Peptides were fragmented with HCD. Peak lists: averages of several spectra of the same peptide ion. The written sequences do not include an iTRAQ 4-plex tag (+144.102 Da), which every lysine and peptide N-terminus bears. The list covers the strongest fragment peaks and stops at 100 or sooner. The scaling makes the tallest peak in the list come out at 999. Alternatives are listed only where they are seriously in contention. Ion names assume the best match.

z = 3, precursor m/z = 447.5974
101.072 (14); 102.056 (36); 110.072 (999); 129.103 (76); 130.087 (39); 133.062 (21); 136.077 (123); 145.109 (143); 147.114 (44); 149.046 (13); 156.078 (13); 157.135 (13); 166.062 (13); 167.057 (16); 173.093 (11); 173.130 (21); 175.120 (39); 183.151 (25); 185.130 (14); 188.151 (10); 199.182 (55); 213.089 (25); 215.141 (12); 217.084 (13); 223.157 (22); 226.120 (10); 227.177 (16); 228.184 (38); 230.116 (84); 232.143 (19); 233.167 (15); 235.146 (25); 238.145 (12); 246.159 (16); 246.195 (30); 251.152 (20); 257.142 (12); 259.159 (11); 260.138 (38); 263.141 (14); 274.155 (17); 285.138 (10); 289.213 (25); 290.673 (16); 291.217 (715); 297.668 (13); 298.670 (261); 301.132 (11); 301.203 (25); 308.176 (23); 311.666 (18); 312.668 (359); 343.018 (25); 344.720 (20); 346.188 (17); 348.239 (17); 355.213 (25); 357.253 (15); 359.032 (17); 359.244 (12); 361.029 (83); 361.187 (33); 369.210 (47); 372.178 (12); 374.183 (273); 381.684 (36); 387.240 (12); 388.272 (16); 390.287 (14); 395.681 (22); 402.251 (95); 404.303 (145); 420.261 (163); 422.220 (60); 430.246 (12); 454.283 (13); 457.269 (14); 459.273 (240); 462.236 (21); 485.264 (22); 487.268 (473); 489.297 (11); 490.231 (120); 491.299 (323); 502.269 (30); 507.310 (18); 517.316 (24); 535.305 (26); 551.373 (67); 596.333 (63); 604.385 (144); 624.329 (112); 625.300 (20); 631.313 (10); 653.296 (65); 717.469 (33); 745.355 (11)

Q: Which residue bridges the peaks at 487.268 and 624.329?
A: Here the gap is 137.061, a match for histidine (H) with its residue mass of 137.059.

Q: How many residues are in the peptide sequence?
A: It has 9 residues.

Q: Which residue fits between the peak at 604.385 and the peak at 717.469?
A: Difference 113.084, in line with leucine or isoleucine (L/I) (residue mass 113.084).

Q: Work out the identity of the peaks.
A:
102.056: immonium E
110.072: immonium H
145.109: cleaved tag
157.135: internal IA-CO
185.130: internal IA
199.182: internal LI-CO
223.157: internal IH-CO
227.177: internal LI
232.143: a1
251.152: internal IH
260.138: b1
291.217: y1
312.668: b4 2+
346.188: a2
369.210: b5 2+
374.183: b2
402.251: y2-H2O
420.261: y2
459.273: a3
487.268: b3
491.299: y3
596.333: a4
604.385: y4
624.329: b4
717.469: y5

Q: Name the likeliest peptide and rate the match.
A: DNIHLIAEK
Assignment confidence: confident, 99%
Alternative assignments: none close

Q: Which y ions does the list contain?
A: y1, y2, y3, y4 and y5.

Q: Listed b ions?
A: b1, b2, b3, b4 and b5.

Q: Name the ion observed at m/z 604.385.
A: Peak m/z 604.385 -> y4: the last 4 residues (IAEK), charge 1+.